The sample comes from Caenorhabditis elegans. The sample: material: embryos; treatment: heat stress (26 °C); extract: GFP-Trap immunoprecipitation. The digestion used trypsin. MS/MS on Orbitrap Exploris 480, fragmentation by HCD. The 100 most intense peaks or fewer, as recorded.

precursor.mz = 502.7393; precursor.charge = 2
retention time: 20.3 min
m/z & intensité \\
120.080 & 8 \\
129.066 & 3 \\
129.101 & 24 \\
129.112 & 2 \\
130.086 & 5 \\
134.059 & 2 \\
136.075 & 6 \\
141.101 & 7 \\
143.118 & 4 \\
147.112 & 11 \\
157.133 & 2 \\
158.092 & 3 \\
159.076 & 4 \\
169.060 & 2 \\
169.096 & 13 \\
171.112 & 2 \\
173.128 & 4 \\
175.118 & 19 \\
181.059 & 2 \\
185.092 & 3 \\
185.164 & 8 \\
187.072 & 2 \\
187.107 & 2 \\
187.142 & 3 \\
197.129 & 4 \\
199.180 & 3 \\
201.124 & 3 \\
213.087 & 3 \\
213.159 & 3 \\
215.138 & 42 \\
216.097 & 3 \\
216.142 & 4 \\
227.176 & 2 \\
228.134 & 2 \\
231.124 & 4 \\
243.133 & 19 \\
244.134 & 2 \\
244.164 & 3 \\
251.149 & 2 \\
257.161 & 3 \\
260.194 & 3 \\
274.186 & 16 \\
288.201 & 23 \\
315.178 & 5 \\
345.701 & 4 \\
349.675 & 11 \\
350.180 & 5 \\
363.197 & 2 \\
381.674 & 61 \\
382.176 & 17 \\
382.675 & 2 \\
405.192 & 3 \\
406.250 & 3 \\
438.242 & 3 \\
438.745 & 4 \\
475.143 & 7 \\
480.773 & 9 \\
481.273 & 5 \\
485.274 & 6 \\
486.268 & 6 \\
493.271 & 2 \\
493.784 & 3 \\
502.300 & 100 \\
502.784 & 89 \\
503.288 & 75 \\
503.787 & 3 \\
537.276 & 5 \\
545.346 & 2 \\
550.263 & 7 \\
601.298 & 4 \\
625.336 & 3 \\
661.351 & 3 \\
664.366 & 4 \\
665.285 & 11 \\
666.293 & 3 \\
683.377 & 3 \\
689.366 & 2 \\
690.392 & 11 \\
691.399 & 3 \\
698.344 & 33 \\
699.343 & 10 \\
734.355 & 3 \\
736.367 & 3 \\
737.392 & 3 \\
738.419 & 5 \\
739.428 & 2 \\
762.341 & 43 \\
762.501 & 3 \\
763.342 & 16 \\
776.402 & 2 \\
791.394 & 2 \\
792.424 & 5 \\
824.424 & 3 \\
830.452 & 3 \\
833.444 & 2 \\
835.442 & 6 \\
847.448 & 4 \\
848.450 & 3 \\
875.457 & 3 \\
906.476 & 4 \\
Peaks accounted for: [(129.11, "R immonium"), (158.09, "y1-NH3"), (175.12, "y1"), (215.14, "a2"), (216.14, "a2 13C"), (243.13, "b2"), (244.13, "b2 13C"), (288.20, "y2"), (349.68, "y6-CH4SO++"), (350.18, "y6-CH4SO++ 13C"), (381.67, "y6++"), (382.18, "y6++ 13C"), (382.68, "y6++ 13C2"), (475.14, "internal-PDM[Oxidation]D"), (486.27, "y4-CH4SO"), (550.26, "y4"), (665.29, "y5"), (666.29, "y5 13C"), (698.34, "y6-CH4SO"), (699.34, "y6-CH4SO 13C"), (762.34, "y6"), (763.34, "y6 13C")]
Ranking: {"LEPDM[Oxidation]DLR": "95%"}
Modifications: oxidation on M5 | Elemental formula: C41H69N11O16S | Mass error: -0.4 ppm | Share of listed intensity explained: 37% | Cleavages seen: 5 of 7 | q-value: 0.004 | Organism: Caenorhabditis elegans